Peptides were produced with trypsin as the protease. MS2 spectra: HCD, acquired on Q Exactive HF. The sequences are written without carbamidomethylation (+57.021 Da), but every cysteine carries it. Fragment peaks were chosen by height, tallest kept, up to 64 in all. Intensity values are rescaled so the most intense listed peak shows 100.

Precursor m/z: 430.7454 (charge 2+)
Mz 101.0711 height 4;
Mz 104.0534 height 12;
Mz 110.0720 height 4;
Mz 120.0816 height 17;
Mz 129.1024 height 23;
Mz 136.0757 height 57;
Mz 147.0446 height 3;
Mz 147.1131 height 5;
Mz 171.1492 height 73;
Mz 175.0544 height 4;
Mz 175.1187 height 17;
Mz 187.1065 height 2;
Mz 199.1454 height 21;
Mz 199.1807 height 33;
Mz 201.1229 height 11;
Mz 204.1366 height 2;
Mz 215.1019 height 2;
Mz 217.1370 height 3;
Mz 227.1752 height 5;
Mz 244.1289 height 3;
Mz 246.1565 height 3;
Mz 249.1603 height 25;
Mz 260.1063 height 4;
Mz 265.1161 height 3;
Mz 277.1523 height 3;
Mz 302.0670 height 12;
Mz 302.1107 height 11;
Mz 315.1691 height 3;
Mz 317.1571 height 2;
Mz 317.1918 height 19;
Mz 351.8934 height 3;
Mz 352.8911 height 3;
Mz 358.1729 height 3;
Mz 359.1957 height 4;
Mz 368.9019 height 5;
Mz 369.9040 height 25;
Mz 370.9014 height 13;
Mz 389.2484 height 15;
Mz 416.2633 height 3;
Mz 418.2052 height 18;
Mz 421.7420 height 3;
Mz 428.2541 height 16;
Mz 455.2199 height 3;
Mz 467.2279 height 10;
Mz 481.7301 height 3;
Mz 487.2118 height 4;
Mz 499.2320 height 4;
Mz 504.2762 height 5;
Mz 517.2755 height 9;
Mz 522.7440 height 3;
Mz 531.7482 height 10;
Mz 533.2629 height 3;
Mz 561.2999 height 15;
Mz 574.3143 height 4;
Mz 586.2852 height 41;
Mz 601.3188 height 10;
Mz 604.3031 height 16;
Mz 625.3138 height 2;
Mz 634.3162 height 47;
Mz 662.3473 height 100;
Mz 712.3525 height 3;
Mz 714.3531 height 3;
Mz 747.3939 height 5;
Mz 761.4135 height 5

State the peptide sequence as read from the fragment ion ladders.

Since the precursor at m/z 430.7454 has charge 2+, its neutral mass is 859.476 Da.

Series: y; read from: C-terminus; start: water plus a proton (19.018):
y1 175.1187: +156.1009 = R
y3 389.2484: +214.1297 = a gap (could be L/I + T, in either order)
y4 504.2762: +115.0278 = D
y5 561.2999: +57.0237 = G
y6 662.3473: +101.0474 = T
y7 761.4135: +99.0662 = V
Last y ion to whole peptide (MH+): 99.07 = V

Reading, N- to C-terminus: VVTGD<gap 214.1297>R (unresolved stretches are given as masses).

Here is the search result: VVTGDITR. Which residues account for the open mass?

214.1297: IT, 214.132 by calculation
Its calculated mass is 859.476 Da, and the precursor gives 859.476.

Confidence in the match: 99%
Fragment assignments: y1 (175.1187) | y3 (389.2484) | y4 (504.2762) | y5 (561.2999) | y6 (662.3473) | y7 (761.4135) | b2 (199.1454) | y4-NH3++ (244.1289) | a2 (171.1492) | parent-H2O++ (421.7420)